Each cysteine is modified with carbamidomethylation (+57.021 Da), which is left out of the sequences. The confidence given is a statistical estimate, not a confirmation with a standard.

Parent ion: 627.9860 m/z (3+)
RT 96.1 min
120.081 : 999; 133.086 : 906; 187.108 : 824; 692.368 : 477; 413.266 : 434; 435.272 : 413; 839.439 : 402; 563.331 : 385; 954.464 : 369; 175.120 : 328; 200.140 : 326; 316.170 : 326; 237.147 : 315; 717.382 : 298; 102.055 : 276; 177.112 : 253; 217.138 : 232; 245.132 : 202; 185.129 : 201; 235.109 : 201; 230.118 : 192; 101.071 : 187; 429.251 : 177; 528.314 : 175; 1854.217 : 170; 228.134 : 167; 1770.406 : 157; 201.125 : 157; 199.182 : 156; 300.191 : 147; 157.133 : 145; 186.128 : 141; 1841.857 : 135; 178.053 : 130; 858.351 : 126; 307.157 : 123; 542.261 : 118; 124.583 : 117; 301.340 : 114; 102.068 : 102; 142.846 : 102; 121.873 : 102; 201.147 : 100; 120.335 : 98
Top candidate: MLALVEGDVDFEQFLR - high, 99%
Calculated monoisotopic mass: 1880.9342 Da; Error: +1.0 ppm; Matched intensity: 43%; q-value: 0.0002; Precursor neutral mass: 1880.936 Da; Order taken from the database: M1-L2, E6-V9, F14-L15
Peaks accounted for: 175.120 [y1], 435.272 [y3], 563.331 [y4], 692.368 [y5], 839.439 [y6], 954.464 [y7], 245.132 [b2], 316.170 [b3], 429.251 [b4], 528.314 [b5], 217.138 [a2], 101.071 [Q immonium], 102.055 [E immonium], 120.081 [F immonium]

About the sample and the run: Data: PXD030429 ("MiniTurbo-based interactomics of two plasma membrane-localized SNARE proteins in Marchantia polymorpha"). The sample material stems from Marchantia polymorpha. Proteins were proteolysed with trypsin. The fragmentation method was HCD, and the measurements were made on Q Exactive.